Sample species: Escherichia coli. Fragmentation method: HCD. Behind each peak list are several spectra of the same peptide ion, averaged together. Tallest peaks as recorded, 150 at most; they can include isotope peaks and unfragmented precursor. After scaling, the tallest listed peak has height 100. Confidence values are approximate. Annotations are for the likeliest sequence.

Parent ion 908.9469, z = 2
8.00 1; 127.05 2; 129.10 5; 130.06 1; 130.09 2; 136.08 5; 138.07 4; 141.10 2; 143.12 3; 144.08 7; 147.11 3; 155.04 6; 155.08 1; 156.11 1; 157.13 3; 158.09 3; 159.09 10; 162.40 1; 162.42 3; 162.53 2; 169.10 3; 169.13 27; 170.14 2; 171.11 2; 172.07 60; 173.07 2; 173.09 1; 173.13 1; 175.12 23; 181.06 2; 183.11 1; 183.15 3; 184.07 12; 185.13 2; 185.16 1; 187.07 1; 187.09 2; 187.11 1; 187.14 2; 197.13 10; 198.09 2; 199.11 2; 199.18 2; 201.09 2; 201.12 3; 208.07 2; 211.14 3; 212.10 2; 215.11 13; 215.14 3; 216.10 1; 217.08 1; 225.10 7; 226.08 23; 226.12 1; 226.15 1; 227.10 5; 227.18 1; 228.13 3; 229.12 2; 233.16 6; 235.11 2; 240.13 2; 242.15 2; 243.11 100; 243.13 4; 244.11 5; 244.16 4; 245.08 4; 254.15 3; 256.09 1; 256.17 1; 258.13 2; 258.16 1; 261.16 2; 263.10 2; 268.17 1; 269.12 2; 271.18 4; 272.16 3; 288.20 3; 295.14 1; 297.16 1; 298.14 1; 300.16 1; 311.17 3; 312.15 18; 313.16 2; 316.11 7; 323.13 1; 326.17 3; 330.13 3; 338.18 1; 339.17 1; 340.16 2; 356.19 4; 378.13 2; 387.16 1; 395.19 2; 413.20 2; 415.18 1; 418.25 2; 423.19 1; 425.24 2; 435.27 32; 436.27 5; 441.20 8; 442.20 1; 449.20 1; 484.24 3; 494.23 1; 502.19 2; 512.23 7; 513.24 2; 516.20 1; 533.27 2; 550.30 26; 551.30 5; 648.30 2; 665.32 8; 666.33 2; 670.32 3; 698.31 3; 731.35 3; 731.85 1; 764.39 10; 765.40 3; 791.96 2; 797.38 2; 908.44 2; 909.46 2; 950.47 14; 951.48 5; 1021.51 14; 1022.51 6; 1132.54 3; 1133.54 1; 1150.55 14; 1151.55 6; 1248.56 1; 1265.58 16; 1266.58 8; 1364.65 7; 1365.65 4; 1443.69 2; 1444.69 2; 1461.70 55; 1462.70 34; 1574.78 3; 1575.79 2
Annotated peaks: 243.11: b3, 172.07: b2, 1461.70: y12, 1462.70: y12 13C, 435.27: y3, 169.13: internal-PV-CO, 550.30: y4, 175.12: y1, 226.08: b3-NH3, 312.15: internal-PVD, 1265.58: y10, 1150.55: y9, 950.47: y7, 1021.51: y8, 215.11: a3, 197.13: internal-PV, 159.09: immonium W, 764.39: y6, 441.20: internal-PVDE, 1266.58: y10 13C, 665.32: y5, 512.23: internal-PVDEA, 316.11: internal-DEA, 225.10: b3-H2O, 144.08: a2, 1364.65: y11, 1151.55: y9 13C, 155.04: b2-NH3, 233.16: internal-FI-CO, 1022.51: y8 13C, 244.11: b3 13C, 436.27: y3 13C, 951.48: y7 13C, 551.30: y4 13C, 245.08: internal-DE, 271.18: y2-NH3, 356.19: b4, 1365.65: y11 13C, 211.14: internal-LP, 158.09: y1-NH3, 698.31: internal-PVDEAW, 288.20: y2, 1574.78: y13, 1132.54: y9-H2O, 183.15: internal-LP-CO, 765.40: y6 13C, 157.13: internal-AL-CO, 731.35: y12++, 330.13: internal-VDD, 258.13: internal-AW, 261.16: internal-FI, 1575.79: y13 13C, 235.11: internal-DF-CO, 378.13: internal-DDF, 263.10: internal-DF, 173.07: b2 13C, 313.16: internal-PVD 13C, 185.13: internal-AL, 1443.69: y12-H2O, 1444.69: y12-H2O 13C, 418.25: y3-NH3, 533.27: y4-NH3, 201.09: internal-EA, 666.33: y5 13C, 648.30: y5-NH3, 502.19: internal-DEAW, 425.24: internal-LPVD, 242.15: internal-GAL, 170.14: internal-PV-CO 13C, 513.24: internal-PVDEA 13C, 442.20: internal-PVDE 13C, 339.17: b4-NH3, 1133.54: y9-H2O 13C, 415.18: internal-VDEA, 731.85: y12++ 13C, 338.18: b4-H2O, 387.16: internal-EAW, 217.08: internal-DE-CO, 516.20: internal-WVDD, 1248.56: y10-NH3, 173.09: internal-EA-CO
First choice: NGALPVDEAWVDDFIR
Match probability: 0.99
Chemical formula: C82H121N21O26
Theoretical neutral mass: 1815.8792 Da
Intensity explained: 82%
Bond coverage: 14 of 15
Order taken from the database: N1-G2